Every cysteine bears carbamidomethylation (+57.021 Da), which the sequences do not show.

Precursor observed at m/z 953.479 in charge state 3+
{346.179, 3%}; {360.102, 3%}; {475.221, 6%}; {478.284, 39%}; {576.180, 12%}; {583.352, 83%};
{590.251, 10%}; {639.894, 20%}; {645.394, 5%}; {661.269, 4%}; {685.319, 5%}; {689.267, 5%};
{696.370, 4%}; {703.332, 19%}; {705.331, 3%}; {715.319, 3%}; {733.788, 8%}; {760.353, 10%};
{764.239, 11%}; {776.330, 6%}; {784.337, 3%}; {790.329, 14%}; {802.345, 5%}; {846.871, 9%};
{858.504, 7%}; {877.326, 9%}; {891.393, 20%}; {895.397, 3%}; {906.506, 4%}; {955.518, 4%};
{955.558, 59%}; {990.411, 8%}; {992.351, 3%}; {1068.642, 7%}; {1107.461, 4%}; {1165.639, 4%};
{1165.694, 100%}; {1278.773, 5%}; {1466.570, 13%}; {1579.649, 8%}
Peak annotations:
y6	645.394
y8	858.504
y9	955.558
y9(2+)	478.284
y10	1068.642
y11	1165.694
y11(2+)	583.352
y12	1278.773
y12(2+)	639.894
Rank 1: (+42.01)-M(+15.99)LEDLGM(+15.99)DEEEDVIPLPNVNSAILK, 90%
Explained intensity: 59% | Backbone bonds with an ion: 6 of 24 | Residues the ladder does not order: M1-V13, N18-V19, N20-K25

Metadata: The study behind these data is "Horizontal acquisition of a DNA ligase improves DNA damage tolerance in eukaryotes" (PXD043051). The sample comes from Adineta vaga. Sample details: material: whole animal soluble protein extract. Protease: trypsin. The peptides were measured on timsTOF Pro.